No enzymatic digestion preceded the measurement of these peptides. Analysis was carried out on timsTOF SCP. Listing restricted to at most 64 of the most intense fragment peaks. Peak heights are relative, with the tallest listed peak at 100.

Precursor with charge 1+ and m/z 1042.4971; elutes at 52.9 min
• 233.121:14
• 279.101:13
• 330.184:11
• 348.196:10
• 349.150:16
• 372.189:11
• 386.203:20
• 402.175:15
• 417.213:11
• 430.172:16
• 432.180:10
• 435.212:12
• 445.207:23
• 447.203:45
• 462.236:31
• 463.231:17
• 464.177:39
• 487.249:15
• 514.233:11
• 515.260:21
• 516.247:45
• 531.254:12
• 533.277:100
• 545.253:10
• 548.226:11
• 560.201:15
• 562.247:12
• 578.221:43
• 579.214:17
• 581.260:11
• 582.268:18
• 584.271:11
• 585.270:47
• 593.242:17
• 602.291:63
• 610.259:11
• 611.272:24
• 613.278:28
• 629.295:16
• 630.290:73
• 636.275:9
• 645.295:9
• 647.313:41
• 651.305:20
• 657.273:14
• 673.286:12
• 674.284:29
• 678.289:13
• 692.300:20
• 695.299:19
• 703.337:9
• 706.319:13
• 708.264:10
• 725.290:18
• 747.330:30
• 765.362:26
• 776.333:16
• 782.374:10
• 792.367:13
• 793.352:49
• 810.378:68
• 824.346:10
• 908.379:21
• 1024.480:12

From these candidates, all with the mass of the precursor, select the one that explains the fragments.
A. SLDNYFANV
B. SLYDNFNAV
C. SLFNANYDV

Candidate C. Matched fragment ions of the b and y series: 2 for A, 1 for B and 8 for C.

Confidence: 99%
Explained peaks:
233.121	y(2)
581.260	y(5)
695.299	y(6)
348.196	b(3)
462.236	b(4)
533.277	b(5)
647.313	b(6)
810.378	b(7)
678.289	y(6)-NH3
824.346	y(7)-H2O
445.207	b(4)-NH3
515.260	b(5)-H2O
516.247	b(5)-NH3
629.295	b(6)-H2O
630.290	b(6)-NH3
792.367	b(7)-H2O
793.352	b(7)-NH3
908.379	b(8)-NH3
1024.480	prec-H2O
279.101	int. YD
349.150	int. ANY
447.203	int. FNAN
464.177	int. ANYD
463.231	b(4) iso1